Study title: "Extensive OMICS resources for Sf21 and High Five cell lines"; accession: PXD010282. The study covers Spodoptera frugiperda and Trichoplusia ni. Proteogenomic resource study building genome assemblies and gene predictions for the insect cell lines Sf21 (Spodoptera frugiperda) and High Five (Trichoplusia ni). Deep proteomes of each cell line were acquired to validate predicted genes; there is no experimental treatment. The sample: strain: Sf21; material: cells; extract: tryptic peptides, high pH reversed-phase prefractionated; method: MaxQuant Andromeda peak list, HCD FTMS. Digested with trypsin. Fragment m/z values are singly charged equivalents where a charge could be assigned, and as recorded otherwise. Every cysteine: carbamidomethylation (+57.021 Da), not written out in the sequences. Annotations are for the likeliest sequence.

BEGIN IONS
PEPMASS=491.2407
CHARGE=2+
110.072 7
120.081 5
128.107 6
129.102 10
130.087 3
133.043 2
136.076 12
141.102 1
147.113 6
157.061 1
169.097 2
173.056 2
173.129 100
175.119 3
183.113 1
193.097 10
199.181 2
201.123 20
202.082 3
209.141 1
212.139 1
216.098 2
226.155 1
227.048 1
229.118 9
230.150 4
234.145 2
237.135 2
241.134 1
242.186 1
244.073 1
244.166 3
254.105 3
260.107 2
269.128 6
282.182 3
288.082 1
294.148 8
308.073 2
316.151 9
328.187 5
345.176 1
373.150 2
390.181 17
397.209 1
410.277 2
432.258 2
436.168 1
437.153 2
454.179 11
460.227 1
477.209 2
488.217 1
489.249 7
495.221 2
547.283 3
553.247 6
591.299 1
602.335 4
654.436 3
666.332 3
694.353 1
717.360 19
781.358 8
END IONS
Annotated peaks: y1 at 147.113, y2 at 294.148, y3 at 454.179, y4 at 553.247, y5 at 666.332, y6 at 781.358, b2 at 201.123, b3 at 316.151, y1-H2O at 129.102, y1-NH3 at 130.087, y2-CH4SO at 230.150, y3-CH4SO at 390.181, y3-H2O at 436.168, y3-NH3 at 437.153, y4-CH4SO at 489.249, y5-CH4SO at 602.335, y6-CH4SO at 717.360, b2-H2O at 183.113, a2 at 173.129, internal ID at 229.118, internal VC at 260.107, internal CM[+15.9949] at 308.073, internal DLV at 328.187, internal DLVC at 488.217, imm. C(cam) at 133.043
ID: SIDLVCM[+15.9949]K, confident
Mods: oxidation on M7 | Calculated mass: 980.4671 Da | Mass error: -0.2 ppm | Matched intensity: 71% | Bond coverage: 6 of 7 | Stretches of unproven order: S1-I2